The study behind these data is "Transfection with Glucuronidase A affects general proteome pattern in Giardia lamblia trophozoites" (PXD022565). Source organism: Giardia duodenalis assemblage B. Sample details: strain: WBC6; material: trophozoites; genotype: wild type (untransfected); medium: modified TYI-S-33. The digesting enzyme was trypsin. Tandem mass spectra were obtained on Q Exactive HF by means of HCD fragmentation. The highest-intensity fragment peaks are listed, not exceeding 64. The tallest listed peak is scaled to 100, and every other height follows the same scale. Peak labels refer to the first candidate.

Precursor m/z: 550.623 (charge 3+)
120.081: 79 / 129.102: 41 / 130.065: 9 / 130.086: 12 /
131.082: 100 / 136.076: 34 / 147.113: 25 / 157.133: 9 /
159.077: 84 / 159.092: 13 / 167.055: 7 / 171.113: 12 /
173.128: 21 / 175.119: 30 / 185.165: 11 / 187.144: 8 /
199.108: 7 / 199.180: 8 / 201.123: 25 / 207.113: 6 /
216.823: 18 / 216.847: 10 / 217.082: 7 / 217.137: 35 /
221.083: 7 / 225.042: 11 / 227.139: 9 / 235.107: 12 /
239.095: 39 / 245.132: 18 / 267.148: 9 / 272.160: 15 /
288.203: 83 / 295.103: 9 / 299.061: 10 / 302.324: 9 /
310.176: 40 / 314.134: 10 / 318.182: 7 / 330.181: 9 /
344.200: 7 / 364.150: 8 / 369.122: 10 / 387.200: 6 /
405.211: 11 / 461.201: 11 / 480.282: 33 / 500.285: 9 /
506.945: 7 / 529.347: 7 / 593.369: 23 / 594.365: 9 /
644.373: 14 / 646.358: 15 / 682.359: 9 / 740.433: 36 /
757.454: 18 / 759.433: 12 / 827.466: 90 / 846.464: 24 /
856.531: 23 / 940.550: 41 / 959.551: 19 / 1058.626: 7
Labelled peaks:
175.119,y1
288.203,y2
646.358,y5
759.433,y6
846.464,y7
959.551,y8
480.282,y8++
1058.626,y9
506.945,y13+++
314.134,int PTD
364.150,int TDF
461.201,int PTDF
120.081,imm. F
First choice: MPTDFVLSIKDDIR, firm
Modifications: none | Monoisotopic mass: 1648.8494 Da | Explained intensity: 25% | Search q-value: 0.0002 | Protein match: pyruvate dehydrogenase (NADP(+)) (QR46_1528, A0A132NWP1) | Location: 406-419 | Species: Giardia duodenalis
Probable second peptide in the scan: SALSFLGLYK (2+, m/z 549.81): y1 147.113, b2 159.077, b3 272.160, y2 310.176, y5 593.369, y6 740.433, y7 827.466, y8 940.550